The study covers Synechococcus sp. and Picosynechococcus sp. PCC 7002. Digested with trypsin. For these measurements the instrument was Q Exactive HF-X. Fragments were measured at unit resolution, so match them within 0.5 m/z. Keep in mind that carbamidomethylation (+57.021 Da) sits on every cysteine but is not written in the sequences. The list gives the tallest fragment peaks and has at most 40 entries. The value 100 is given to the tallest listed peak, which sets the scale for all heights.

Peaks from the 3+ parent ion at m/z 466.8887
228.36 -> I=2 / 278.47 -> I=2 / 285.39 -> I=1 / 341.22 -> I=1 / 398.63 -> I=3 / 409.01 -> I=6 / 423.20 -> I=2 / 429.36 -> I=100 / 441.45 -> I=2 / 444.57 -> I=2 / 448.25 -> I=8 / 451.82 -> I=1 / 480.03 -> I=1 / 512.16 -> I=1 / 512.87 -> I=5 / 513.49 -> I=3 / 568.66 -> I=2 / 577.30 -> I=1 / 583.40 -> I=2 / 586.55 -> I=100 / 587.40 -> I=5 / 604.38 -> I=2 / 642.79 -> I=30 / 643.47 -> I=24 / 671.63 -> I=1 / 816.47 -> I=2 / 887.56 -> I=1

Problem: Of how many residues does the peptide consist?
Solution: 12 residues long.

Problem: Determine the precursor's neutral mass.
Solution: 1397.644 Da, where the mass equals 3 times (m/z − 1.00728).

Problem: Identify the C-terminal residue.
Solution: K, lysine.

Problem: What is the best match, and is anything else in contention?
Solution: GGLFHAPDYYMK
Confidence: almost certain
Other possibilities: none

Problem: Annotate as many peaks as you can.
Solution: y3 441.45 | y4 604.38 | y6 816.47 | y6 2+ 409.01 | y8 2+ 512.87 | y9 2+ 586.55 | y10 2+ 642.79 | y10 3+ 429.36 | y11 3+ 448.25 | b3 228.36 | b6 583.40 | b8 2+ 398.63